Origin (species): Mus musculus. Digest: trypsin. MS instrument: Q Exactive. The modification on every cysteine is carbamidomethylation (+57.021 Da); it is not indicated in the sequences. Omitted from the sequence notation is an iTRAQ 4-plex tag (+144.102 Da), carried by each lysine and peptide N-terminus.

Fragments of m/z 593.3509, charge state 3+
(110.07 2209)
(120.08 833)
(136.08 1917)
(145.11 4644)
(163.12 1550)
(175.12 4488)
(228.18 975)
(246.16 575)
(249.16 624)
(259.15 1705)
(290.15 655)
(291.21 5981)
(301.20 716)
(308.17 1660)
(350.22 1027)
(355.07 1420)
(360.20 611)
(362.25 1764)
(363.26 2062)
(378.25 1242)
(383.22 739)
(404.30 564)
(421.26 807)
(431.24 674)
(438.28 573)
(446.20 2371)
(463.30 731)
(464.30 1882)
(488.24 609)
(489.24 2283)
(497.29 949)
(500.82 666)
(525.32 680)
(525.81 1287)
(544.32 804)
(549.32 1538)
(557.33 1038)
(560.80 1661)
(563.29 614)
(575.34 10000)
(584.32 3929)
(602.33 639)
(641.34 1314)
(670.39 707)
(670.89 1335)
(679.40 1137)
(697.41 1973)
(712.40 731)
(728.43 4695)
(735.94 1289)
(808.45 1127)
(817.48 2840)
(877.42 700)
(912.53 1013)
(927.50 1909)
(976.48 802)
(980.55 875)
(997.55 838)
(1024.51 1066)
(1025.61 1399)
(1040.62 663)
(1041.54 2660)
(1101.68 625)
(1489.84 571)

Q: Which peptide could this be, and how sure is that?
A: YIQQTKPLTLER
Estimated probability: 99%

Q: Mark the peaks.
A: 175.12 [y1 +R] | 728.43 [y6] | 500.82 [y7²⁺ +K] | 1101.68 [y8 +T] | 679.40 [y10²⁺ +QQ] | 735.94 [y11²⁺ +I] | 308.17 [b1 +Y] | 421.26 [b2 +I] | 549.32 [b3 +Q] | 525.81 [b6²⁺ +QTK] | 670.39 [y10-H2O²⁺] | 670.89 [y10-NH3²⁺] | 136.08 [imm(Y)] | 145.11 [whole tag]

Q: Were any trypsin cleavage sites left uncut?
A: Missed sites: 0.